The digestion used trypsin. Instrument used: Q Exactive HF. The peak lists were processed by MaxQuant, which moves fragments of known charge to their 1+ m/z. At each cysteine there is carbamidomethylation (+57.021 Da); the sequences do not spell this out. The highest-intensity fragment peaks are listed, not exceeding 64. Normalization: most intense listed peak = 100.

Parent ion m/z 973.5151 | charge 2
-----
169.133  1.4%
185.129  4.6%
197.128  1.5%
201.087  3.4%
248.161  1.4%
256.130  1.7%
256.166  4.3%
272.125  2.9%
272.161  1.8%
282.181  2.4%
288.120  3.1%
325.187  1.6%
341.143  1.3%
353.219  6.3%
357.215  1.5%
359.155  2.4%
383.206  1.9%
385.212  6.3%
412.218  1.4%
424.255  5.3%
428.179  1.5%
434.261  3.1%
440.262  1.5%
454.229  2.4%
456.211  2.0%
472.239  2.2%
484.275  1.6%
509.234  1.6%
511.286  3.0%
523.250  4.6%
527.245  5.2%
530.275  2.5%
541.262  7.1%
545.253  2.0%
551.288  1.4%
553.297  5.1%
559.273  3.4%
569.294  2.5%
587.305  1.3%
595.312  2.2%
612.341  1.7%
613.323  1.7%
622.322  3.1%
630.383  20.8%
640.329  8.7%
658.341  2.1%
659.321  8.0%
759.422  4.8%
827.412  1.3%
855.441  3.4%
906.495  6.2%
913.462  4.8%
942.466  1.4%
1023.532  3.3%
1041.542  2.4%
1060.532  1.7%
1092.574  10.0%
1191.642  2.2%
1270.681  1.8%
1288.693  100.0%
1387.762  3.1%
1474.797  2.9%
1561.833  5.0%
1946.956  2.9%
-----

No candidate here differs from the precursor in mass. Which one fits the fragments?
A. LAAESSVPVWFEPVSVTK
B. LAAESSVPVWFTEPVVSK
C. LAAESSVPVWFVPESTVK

A, peptide LAAESSVPVWFEPVSVTK. The number of matched b and y ions is 17 for A, 14 for B and 15 for C.

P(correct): 0.99
Fragment assignments: 169.133 [int. VP-CO], 185.129 [b2], 197.128 [int. VP], 201.087 [int. AE], 248.161 [y2], 256.166 [b3], 272.125 [int. AAE], 288.120 [int. AES], 357.215 [a4], 359.155 [int. AAES], 383.206 [int. PVW], 385.212 [b4], 434.261 [y4], 454.229 [b5-H2O], 472.239 [b5], 484.275 [int. PVSVT], 530.275 [int. PVWF], 541.262 [b6-H2O], 559.273 [b6], 630.383 [y6], 640.329 [b7-H2O], 658.341 [b7], 659.321 [int. PVWFE], 759.422 [y7], 906.495 [y8], 1092.574 [y9], 1191.642 [y10], 1270.681 [y11-H2O], 1288.693 [y11], 1387.762 [y12], 1474.797 [y13], 1561.833 [y14]